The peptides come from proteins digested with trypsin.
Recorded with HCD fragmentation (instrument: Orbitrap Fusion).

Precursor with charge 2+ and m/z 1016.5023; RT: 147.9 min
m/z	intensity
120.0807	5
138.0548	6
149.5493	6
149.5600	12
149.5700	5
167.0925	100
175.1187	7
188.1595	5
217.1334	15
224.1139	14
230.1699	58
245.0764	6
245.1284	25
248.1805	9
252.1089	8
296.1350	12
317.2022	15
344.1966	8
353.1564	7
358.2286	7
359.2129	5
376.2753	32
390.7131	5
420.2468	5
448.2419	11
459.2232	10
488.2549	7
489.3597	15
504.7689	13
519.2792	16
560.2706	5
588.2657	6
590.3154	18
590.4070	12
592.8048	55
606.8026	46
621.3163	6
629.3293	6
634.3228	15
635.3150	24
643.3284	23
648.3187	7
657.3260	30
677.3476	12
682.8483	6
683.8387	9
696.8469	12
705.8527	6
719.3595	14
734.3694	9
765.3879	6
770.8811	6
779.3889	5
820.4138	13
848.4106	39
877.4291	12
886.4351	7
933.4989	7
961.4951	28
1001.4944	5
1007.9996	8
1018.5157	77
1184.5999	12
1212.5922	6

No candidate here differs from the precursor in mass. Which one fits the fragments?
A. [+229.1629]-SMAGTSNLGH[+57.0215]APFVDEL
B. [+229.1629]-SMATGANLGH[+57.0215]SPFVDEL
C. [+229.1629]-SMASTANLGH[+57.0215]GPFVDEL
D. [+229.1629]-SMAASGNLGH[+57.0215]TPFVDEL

Candidate D. Matches among the b and y ions: 9 for A, 9 for B, 8 for C and 19 for D.

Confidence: 90%
Peak labels:
719.3595  y6
820.4138  y7 +T
1184.5999  y10 +LGH[+57.0215]
592.8048  y10^2
317.2022  b1 +[+229.1629]-S
448.2419  b2 +M
519.2792  b3 +A
590.3154  b4 +A
677.3476  b5 +S
734.3694  b6 +G
848.4106  b7 +N
961.4951  b8 +L
1018.5157  b9 +G
1212.5922  b10 +H[+57.0215]
606.8026  b10^2
657.3260  b11^2 +T
705.8527  b12^2 +P
779.3889  b13^2 +F
886.4351  b15^2 +VD
1001.4944  b9-NH3
648.3187  b11-H2O^2
696.8469  b12-H2O^2
877.4291  b15-H2O^2
420.2468  a2
933.4989  a8
217.1334  internal PF-CO
224.1139  internal GH[+57.0215]-CO
245.0764  internal DE
245.1284  internal PF
252.1089  internal GH[+57.0215]
296.1350  internal H[+57.0215]T
344.1966  internal PFV
353.1564  internal GH[+57.0215]T
459.2232  internal PFVD
588.2657  internal PFVDE
120.0807  imm F
230.1699  whole tag